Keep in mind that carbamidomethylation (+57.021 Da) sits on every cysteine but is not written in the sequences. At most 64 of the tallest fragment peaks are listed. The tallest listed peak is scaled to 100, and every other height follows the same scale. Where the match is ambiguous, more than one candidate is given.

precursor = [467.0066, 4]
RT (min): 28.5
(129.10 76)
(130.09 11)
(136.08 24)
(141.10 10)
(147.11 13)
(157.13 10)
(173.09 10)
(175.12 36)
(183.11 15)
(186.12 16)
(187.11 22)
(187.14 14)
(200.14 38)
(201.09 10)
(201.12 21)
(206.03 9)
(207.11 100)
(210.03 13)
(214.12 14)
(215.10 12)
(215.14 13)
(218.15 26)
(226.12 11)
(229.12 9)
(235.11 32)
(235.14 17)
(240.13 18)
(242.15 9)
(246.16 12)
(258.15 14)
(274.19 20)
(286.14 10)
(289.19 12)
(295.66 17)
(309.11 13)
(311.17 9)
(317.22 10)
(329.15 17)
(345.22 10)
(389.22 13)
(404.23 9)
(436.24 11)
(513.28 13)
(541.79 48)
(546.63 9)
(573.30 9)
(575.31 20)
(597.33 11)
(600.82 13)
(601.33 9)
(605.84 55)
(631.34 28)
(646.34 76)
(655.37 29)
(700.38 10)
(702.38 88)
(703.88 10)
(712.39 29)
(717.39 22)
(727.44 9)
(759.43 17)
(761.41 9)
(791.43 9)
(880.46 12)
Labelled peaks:
ion	m/z
y1	175.12
y2	274.19
y3	345.22
y8²⁺	436.24
y10²⁺	513.28
y11²⁺	541.79
y12²⁺	605.84
y12³⁺	404.23
y13²⁺	655.37
y14²⁺	712.39
y16³⁺	546.63
y6-NH3	700.38
y12-NH3²⁺	597.33
y14-NH3²⁺	703.88
a2	200.14
int(SAV-H2O)	240.13
int(SAV)	258.15
int(DVN)	329.15
Peptide: NLDVNVKGPGPGRESAVR 0.99
PTMs: none; Precursor mass error: +3.1 ppm; Matched intensity: 29%; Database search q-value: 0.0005; Observed mass: 1863.997 Da
Likely interfering peptide: GDLAEEVAK, charge 2, m/z 466.24; its peaks: y1 147.11, y2 218.15, b3 286.14, y3 317.22, y5 575.31, y6 646.34, y7 759.43

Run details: The peptides come from proteins digested with trypsin. Fragmentation by HCD; spectra measured on Q Exactive HF.